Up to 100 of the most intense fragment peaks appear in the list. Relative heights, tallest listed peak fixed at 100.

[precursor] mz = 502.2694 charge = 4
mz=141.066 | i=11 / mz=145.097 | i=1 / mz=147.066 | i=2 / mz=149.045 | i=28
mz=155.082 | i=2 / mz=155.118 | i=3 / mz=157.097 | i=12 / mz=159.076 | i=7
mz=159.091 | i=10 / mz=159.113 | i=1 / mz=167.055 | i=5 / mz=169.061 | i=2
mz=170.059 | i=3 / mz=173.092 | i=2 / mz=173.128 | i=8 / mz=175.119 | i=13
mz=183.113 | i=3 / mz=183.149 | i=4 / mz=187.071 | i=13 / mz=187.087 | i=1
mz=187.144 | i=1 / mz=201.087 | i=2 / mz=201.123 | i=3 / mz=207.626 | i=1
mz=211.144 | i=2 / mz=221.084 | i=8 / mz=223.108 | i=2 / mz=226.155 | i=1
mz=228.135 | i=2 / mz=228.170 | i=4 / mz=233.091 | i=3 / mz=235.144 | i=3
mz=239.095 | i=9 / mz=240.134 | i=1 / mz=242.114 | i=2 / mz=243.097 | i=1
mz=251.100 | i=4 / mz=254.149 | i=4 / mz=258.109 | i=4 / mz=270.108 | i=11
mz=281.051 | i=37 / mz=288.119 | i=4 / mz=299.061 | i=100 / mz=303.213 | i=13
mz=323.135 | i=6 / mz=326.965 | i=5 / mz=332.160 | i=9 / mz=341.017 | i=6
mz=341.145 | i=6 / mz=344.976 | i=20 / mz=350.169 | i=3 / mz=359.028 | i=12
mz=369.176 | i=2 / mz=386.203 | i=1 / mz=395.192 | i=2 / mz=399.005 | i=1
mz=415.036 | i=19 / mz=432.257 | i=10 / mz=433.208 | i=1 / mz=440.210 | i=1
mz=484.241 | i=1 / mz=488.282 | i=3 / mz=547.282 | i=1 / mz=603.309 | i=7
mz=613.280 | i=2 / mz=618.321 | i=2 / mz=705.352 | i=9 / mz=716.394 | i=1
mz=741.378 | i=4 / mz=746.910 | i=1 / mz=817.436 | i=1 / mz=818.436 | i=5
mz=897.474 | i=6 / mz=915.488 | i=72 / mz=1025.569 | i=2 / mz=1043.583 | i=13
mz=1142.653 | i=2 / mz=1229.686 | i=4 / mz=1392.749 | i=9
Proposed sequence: GVADATVYSVKPLSADEKR 0.99
PTMs: none; Chemical formula: C87H144N24O30; Calculated monoisotopic mass: 2005.0480 Da; Mass error: +0.2 ppm; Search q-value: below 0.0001; Organism: Priestia megaterium; Precursor neutral mass: 2005.048 Da; Residues the ladder does not order: G1-V2, D4-V7
Fragment ions: b2 (157.097) | y1 (175.119) | y3-H2O++ (207.626) | b3 (228.135) | internal ADA (258.109) | internal DAT-H2O (270.108) | internal DAT (288.119) | y2 (303.213) | internal VYS-H2O (332.160) | internal VYS (350.169) | y3 (432.257) | internal PLSAD (484.241) | y4 (547.282) | internal PLSADE (613.280) | y5 (618.321) | y6 (705.352) | y7 (818.436) | y8-H2O (897.474) | y8 (915.488) | y9-H2O (1025.569) | y9 (1043.583) | y10 (1142.653) | y11 (1229.686) | y12 (1392.749)

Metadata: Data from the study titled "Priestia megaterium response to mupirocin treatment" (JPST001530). The origin of the sample is Priestia megaterium NBRC 15308 = ATCC 14581. The sample: strain: NBRC 15308 (ATCC 14581). Proteolysis was carried out with trypsin. Recorded on Q Exactive.